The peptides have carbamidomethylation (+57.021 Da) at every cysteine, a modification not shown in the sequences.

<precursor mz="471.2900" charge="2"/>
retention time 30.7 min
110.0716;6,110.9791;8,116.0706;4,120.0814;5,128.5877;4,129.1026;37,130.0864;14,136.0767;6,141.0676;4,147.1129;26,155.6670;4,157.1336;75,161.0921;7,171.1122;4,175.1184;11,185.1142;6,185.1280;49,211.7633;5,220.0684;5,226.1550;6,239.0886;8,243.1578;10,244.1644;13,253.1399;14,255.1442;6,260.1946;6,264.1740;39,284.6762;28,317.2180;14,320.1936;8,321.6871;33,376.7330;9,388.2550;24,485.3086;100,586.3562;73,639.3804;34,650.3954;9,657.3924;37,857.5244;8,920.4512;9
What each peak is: 485.3086 y5, 157.1336 int. LA-CO, 586.3562 y6, 185.1280 int. LA, 129.1026 y1-H2O, 657.3924 y7, 639.3804 y7-H2O, 284.6762 y6-H2O++, 147.1129 y1, 388.2550 y4, 130.0864 y1-NH3, 317.2180 y3, 243.1578 y5++, 376.7330 y8-H2O++, 320.1936 y7-H2O++, 260.1946 y2, 171.1122 int. GL
Peptide candidates: {"[+43.0058]-KLATPAGLK": "90%", "K[+43.0058]LATPAGLK": "5%"}
Localization is not certain.
Mods: carbamylation on the N-terminus
Calculated mass: 940.5706 Da
Matched intensity: 71%
Source protein: DNA polymerase delta subunit 3 (POLD3, Q15054)
Neutral mass: 940.565 Da

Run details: Organism(s): Homo sapiens. Fragmentation: HCD.